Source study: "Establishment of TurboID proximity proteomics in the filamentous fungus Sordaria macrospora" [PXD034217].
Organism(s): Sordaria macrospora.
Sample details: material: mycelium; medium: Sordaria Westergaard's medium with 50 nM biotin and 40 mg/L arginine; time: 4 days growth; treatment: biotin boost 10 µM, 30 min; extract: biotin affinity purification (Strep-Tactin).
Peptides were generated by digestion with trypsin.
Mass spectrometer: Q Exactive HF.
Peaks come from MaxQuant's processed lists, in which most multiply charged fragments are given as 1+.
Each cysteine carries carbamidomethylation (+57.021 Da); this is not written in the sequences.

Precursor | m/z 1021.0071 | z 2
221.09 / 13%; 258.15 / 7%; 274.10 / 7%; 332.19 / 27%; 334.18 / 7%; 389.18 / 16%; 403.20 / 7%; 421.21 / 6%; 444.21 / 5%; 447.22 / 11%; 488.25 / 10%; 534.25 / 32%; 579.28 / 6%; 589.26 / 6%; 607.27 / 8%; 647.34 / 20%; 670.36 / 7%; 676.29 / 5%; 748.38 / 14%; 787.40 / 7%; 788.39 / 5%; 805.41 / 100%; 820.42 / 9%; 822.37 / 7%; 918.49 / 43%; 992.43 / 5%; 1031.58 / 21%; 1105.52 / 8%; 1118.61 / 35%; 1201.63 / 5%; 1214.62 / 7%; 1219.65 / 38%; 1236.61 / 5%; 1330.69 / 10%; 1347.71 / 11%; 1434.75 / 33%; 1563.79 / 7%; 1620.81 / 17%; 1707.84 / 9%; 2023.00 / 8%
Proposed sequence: YGLSGESQTSLIGTLSDGQK [very high]
Chemical formula: C86H141N23O34
Precursor error: -0.7 ppm
Share of listed intensity explained: 88%
Cleavages seen: 16 of 19
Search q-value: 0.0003
Source protein: ABC transporter domain-containing protein (SMACR_05099, A0A8S8ZWU8)
Residues: 501-520
Residues the ladder does not order: Y1-G2, G18-K20
Assignments:
y3	332.19
y4	447.22
y5	534.25
y6	647.34
y7	748.38
y8	805.41
y9	918.49
y10	1031.58
y11	1118.61
y12	1219.65
y13	1347.71
y14	1434.75
y15	1563.79
y16	1620.81
y17	1707.84
b2	221.09
b3	334.18
b4	421.21
b6	607.27
b8	822.37
b12	1236.61
y2-NH3	258.15
y8-H2O	787.40
y13-NH3	1330.69
b4-H2O	403.20
b6-H2O	589.26
b7-H2O	676.29
b10-H2O	992.43
b11-H2O	1105.52
a6	579.28
int. SGE	274.10